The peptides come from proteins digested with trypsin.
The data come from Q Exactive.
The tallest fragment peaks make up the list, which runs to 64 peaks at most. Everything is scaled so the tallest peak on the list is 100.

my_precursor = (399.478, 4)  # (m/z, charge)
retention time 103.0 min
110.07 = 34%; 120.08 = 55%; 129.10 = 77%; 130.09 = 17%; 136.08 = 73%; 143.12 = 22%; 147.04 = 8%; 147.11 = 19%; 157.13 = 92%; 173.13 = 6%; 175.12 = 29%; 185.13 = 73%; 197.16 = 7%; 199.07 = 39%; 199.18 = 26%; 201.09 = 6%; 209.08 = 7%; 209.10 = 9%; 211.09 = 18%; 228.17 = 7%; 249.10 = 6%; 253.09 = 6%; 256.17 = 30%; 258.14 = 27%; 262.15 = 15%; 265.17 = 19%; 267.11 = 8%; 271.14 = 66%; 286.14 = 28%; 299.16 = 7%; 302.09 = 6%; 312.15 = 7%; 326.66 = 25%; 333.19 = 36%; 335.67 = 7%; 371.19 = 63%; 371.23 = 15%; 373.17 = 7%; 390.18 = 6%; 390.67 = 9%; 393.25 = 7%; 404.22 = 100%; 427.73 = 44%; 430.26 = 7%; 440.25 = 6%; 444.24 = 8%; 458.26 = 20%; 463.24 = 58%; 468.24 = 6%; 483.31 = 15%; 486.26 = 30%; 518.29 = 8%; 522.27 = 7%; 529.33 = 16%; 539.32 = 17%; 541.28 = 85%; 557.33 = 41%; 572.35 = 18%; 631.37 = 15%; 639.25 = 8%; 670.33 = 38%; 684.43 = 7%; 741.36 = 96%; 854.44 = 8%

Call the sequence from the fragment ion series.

The neutral mass calculated from the precursor m/z 399.478 and charge 4+ is 1593.883 Da.

y series, reading in from the C-terminus, initial value water plus a proton (19.018):
y1 175.12: +156.10 = R
y2 262.15: +87.03 = S
y3 333.19: +71.04 = A
y4 404.22: +71.03 = A
y5 541.28: +137.06 = H
y6 670.33: +129.05 = E
y7 741.36: +71.03 = A
y8 854.44: +113.08 = L/I
What remains between the final y ion and the whole peptide (MH+)? 740.45 = residues left unassigned

b ladder as read from the N-terminus, with a proton (1.007) as the base:
b2 228.17: +227.16 = possibly K + V
b4 444.24: +216.07 = possibly D + T, or E + S
b5 557.33: +113.09 = L/I

Between the cleavages of b 557.33 and y 854.44, by the precursor mass: 184.13 = possibly A + L/I

The steps fix {227.16}{216.07}L{184.13}LAEHAASR, where a mass stands for residues that they leave open. L is written for L/I.

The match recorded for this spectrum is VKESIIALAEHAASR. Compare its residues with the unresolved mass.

The gap of 227.16 is VK, calculated 227.163.
The gap of 216.07 is ES, calculated 216.075.
The gap of 184.13 is IA, calculated 184.121.
Its calculated mass is 1593.884 Da, and the precursor gives 1593.883.

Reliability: 99%
Fragment annotation: [(110.07, "imm. H"), (157.13, "internal IA-CO"), (175.12, "y1"), (185.13, "internal IA"), (201.09, "internal AE"), (209.10, "internal HA"), (228.17, "b2"), (256.17, "internal ALA"), (258.14, "internal KE"), (262.15, "y2"), (271.14, "y5^2"), (326.66, "y6-H2O^2"), (333.19, "y3"), (335.67, "y6^2"), (371.19, "y7^2"), (371.23, "b7^2"), (404.22, "y4"), (427.73, "y8^2"), (444.24, "b4"), (458.26, "internal KESI"), (463.24, "y9^2"), (529.33, "a5"), (539.32, "b5-H2O"), (541.28, "y5"), (557.33, "b5"), (670.33, "y6"), (741.36, "y7"), (854.44, "y8")]